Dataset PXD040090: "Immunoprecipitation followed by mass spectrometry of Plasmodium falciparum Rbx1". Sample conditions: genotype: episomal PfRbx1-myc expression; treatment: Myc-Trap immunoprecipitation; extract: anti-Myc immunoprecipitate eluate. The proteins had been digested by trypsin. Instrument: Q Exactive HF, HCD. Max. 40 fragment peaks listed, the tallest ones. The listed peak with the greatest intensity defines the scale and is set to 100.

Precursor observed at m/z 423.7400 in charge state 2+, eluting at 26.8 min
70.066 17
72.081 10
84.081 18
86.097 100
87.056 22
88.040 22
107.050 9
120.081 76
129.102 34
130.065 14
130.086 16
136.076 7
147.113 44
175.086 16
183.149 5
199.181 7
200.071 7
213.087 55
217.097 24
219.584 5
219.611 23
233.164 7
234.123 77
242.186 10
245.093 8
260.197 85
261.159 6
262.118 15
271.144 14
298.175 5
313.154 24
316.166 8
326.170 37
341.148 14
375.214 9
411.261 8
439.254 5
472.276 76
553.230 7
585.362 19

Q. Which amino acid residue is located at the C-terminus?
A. Lysine, K.

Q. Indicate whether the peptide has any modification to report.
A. Modifications to report: none.

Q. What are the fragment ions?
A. y1 +K 147.11 | y2 +I 260.20 | y4 +PD 472.28 | y5 +L 585.36 | b2 +NF 262.12 | y1-H2O 129.10 | y1-NH3 130.09 | y2-H2O 242.19 | b2-NH3 245.09 | a1 87.06 | a2 234.12 | int(PD) 213.09 | int(FL-CO) 233.16 | int(FL) 261.16 | int(LPD) 326.17 | int(LPDI) 439.25 | imm P 70.07 | imm K-NH3 84.08 | imm L/I 86.10 | imm D 88.04 | imm F 120.08

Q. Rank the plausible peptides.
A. NFLPDIK
Confidence in the match: fairly high

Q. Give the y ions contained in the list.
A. y1, y2, y4 and y5.